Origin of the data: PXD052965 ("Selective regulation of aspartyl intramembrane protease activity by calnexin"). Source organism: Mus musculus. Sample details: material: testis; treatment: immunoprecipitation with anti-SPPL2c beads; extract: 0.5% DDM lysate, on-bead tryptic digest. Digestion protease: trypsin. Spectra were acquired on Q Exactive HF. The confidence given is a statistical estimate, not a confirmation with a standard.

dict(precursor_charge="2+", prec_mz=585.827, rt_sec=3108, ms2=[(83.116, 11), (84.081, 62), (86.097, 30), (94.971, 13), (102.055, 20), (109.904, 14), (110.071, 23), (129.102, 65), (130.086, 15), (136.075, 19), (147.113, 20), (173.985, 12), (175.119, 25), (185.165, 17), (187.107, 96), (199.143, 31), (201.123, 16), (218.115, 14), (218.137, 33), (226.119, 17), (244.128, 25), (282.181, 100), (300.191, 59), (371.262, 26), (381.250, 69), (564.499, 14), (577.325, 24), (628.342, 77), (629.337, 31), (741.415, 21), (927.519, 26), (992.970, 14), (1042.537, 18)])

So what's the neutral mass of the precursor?
By the relation M = (m/z − 1.00728) × 2, M is 1169.639 Da.

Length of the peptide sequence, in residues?
10 residues in total.

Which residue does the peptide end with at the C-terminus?
Arginine, R.

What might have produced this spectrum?
KDSVIPENIR
Confidence in the match: 99%

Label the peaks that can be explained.
282.18 → int(SVI-18)
628.34 → y5
84.08 → Imm-K-17
300.19 → int(SVI)
629.34 → y5 isotope
86.10 → Imm-L/I
927.52 → y8
175.12 → y1
244.13 → b2
577.33 → parent-17^2+
741.42 → y6
102.06 → Imm-E
1042.54 → y9
226.12 → b2-18

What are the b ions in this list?
b2.

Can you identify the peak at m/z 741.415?
Assignment for m/z 741.415: y6, i.e. the last 6 residues (IPENIR), charge 1+.